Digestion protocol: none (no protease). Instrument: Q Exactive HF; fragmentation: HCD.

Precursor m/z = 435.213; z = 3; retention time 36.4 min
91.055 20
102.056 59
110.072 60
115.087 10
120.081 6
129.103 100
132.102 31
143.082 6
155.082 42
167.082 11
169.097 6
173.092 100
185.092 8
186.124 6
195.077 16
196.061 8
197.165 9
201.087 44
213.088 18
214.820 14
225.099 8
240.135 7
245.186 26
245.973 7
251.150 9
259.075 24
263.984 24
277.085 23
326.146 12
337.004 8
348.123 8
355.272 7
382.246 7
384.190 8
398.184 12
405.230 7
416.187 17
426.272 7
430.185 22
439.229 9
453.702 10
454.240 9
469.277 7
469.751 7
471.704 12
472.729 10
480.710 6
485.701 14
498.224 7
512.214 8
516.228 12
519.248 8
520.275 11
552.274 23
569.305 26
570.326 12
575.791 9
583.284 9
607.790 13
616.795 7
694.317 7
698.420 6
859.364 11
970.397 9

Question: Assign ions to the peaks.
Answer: 132.102 y_1 +L, 245.186 y_2 +I, 382.246 y_3 +H, 469.277 y_4 +S, 570.326 y_5 +T, 698.420 y_6 +K, 552.274 y_9 2+ +M[Oxidation]EE, 616.795 y_10 2+ +E, 201.087 b_2 +AE, 348.123 b_3 +M[Oxidation], 405.230 y_7-H2O 2+, 469.751 y_8-H2O 2+, 520.275 y_9-CH4SO 2+, 607.790 y_10-H2O 2+, 173.092 a_2, 326.146 TSH internal, 439.229 TSHI internal, 454.240 KTSH internal, 102.056 Imm-E, 110.072 Imm-H

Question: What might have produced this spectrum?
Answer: AEM[Oxidation]EEKTSHIL, almost certain, 99%

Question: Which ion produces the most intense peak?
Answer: At m/z 173.092: a_2, corresponding to the first 2 residues (AE), charge 1+, minus CO.

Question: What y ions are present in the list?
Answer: y1, y2, y3, y4, y5, y6, y9 and y10.

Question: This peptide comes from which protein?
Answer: Golgin subfamily B member 1 (GOLGB1, Q14789), residues 372 to 382.